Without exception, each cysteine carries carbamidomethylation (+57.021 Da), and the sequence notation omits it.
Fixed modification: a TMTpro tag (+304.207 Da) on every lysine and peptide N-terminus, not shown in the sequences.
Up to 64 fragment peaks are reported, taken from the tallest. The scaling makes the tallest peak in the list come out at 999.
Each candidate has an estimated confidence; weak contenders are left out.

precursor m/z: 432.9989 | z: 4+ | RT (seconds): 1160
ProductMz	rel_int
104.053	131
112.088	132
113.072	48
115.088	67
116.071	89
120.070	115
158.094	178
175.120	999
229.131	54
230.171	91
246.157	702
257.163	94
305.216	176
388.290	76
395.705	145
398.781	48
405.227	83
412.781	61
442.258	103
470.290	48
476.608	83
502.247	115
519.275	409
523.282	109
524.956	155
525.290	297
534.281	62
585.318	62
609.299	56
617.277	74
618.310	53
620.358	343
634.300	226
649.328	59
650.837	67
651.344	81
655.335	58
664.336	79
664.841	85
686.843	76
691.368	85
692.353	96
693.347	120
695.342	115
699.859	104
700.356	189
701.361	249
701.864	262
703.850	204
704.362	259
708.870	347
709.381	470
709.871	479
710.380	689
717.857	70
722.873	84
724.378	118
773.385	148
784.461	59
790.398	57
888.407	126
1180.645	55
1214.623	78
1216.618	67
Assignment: SKDRDNMVR
Chance of being right: 99%
Lower-ranked matches: -
Mods: only the fixed ones; Calculated mass: 1727.9598 Da; Backbone bonds with an ion: 6 of 8; From protein: Plasma membrane calcium-transporting ATPase 4 (Atp2b4, Q6Q477); Residues: 617-625; Taxon: Mus musculus; Measured neutral mass: 1727.966 Da; Residues whose order the peaks leave open: S1-K2, M7-V8
Annotated peaks:
175.120  y1+
519.275  y4+
634.300  y5+
158.094  y1-NH3+
305.216  tag ion
773.385  y6-NH3+
395.705  y6++
112.088  Imm-R-NH3
104.053  Imm-M
888.407  y7-NH3+
502.247  y4-NH3+
442.258  b6+++
257.163  y2-NH3+
405.227  y3+
617.277  y5-NH3+
412.781  b2++
790.398  y6+
470.290  b3++

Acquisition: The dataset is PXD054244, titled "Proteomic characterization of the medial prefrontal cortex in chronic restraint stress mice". The material is from Mus musculus. Experimental condition: material: medial prefrontal cortex. enzyme=trypsin. The instrument used was Orbitrap Fusion Lumos.